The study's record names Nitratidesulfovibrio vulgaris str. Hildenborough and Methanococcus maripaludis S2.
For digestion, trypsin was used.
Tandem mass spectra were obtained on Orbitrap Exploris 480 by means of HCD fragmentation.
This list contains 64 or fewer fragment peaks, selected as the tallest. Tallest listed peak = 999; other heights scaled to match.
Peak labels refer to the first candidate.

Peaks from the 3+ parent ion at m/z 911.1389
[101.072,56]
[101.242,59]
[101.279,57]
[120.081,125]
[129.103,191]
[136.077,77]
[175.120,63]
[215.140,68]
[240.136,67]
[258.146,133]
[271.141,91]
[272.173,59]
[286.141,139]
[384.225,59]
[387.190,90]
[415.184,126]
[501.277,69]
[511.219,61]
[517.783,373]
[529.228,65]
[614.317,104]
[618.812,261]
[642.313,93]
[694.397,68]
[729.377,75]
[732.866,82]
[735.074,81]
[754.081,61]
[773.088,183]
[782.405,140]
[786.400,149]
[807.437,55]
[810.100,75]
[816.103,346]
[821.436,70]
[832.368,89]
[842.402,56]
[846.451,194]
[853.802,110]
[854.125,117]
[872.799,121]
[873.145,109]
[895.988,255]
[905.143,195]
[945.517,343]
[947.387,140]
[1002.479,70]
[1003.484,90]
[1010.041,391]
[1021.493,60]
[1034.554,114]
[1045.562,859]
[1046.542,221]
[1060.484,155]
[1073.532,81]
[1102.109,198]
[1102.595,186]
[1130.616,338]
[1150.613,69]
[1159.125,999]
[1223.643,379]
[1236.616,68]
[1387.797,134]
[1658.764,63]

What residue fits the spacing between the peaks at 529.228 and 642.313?
The interval measures 113.085 and matches leucine or isoleucine (L/I), residue mass 113.084.

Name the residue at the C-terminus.
Arginine, i.e. R.

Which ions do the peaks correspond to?
y1 +R at 175.120, y7 at 821.436, y9 +GR at 1034.554, y9^2 at 517.783, y11 +SD at 1236.616, y11^2 at 618.812, y13^2 +LD at 732.866, y14^2 +V at 782.405, y15^2 +K at 846.451, y16^2 +V at 895.988, y17^2 +V at 945.517, y18^2 +E at 1010.041, y19^2 +A at 1045.562, y20^2 +L at 1102.109, y21^2 +G at 1130.616, y22^2 +G at 1159.125, y23^2 +E at 1223.643, y23^3 at 816.103, y25^3 +GL at 872.799, b3 +N(+0.98)GL at 286.141, b4 +E at 415.184, b6 +GG at 529.228, b7 +L at 642.313, b9 +AE at 842.402, b6-H2O at 511.219, b12-H2O at 1150.613, b21-NH3^2 at 1046.542, a3 at 258.146, a4 at 387.190, a7 at 614.317, parent-H2O^3 at 905.143, imm F at 120.081

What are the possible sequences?
N(+0.98)GLEGGLAEVVKVLDSDGRPTPFFGR
Confidence: almost certain
Competing matches: none close